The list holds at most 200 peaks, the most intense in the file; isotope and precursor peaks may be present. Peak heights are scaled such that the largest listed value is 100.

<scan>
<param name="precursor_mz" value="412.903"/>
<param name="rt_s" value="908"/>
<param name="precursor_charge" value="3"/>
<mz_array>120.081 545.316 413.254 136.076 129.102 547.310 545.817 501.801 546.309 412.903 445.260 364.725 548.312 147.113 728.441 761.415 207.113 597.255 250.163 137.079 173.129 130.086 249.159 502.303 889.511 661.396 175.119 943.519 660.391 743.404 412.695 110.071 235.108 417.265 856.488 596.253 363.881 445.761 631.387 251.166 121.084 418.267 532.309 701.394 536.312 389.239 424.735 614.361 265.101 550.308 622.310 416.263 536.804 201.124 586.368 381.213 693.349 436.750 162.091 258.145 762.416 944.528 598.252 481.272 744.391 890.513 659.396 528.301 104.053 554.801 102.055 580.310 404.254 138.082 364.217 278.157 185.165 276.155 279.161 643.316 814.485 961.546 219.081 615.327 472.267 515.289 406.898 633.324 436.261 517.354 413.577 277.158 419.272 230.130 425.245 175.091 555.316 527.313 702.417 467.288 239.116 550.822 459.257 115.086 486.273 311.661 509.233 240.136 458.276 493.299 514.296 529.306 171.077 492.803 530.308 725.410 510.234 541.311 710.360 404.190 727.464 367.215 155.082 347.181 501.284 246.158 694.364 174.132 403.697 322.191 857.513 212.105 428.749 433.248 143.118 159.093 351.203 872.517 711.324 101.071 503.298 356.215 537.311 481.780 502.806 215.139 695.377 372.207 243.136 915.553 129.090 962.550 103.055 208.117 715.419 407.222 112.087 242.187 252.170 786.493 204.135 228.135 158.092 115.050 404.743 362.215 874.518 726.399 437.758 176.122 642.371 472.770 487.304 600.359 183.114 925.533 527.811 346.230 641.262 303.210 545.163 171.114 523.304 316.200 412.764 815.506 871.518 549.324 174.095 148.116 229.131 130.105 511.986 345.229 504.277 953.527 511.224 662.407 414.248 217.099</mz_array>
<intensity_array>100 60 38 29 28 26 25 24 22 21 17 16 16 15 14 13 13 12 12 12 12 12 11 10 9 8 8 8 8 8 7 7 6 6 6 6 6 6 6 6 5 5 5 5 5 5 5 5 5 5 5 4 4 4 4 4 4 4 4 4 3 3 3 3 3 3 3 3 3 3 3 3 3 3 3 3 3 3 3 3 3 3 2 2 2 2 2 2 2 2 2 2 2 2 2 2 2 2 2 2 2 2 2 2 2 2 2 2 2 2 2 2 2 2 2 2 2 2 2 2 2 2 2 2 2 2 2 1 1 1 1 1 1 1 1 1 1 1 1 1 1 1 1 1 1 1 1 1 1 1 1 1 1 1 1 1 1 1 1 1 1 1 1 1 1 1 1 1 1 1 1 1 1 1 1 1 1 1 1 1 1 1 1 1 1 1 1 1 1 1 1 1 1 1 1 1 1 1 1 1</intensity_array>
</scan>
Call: FSLKTRDIEK
Confidence: 0.99
Matched intensity: 47%
Cleavages seen: 7 of 9
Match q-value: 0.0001
Stretches of unproven order: T5-D7
Explained peaks: 147.113 -> y1 | 276.155 -> y2 | 389.239 -> y3 | 761.415 -> y6 | 381.213 -> y6++ | 889.511 -> y7 | 445.260 -> y7++ | 501.801 -> y8++ | 545.316 -> y9++ | 363.881 -> y9+++ | 235.108 -> b2 | 424.735 -> b7++ | 961.546 -> b8 | 481.272 -> b8++ | 129.102 -> y1-H2O | 130.086 -> y1-NH3 | 258.145 -> y2-H2O | 743.404 -> y6-H2O | 744.391 -> y6-NH3 | 436.750 -> y7-NH3++ | 536.312 -> y9-H2O++ | 536.804 -> y9-NH3++ | 217.099 -> b2-H2O | 458.276 -> b4-H2O | 459.257 -> b4-NH3 | 715.419 -> b6-H2O | 472.267 -> b8-H2O++ | 207.113 -> a2 | 406.898 -> precursor-H2O+++ | 412.903 -> precursor+++ | 173.129 -> int. SL-CO | 183.114 -> int. SL-H2O | 201.124 -> int. SL | 242.187 -> int. LK | 102.055 -> E immonium | 112.087 -> R-NH3 immonium | 120.081 -> F immonium | 121.084 -> F immonium 13C | 130.105 -> y1-H2O 13C | 148.116 -> y1 13C | 174.132 -> int. SL-CO 13C | 208.117 -> a2 13C | 364.217 -> y9+++ 13C | 445.761 -> y7++ 13C | 472.770 -> b8-H2O++ 13C | 502.303 -> y8++ 13C | 502.806 -> y8++ 13C2 | 545.817 -> y9++ 13C | 762.416 -> y6 13C | 890.513 -> y7 13C | 962.550 -> b8 13C

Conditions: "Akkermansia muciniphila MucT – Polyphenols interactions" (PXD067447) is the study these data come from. organism=Akkermansia muciniphila ATCC BAA-835. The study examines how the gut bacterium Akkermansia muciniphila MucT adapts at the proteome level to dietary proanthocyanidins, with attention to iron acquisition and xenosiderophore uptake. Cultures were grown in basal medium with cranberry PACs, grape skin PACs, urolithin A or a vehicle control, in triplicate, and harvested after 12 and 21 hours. Sample details: strain: MucT (ATCC BAA-835); material: cells; medium: basal medium; treatment: vehicle control; time: 12 h. Enzyme used for proteolysis: trypsin. Note that the data were acquired on Orbitrap Exploris 480 with HCD fragmentation.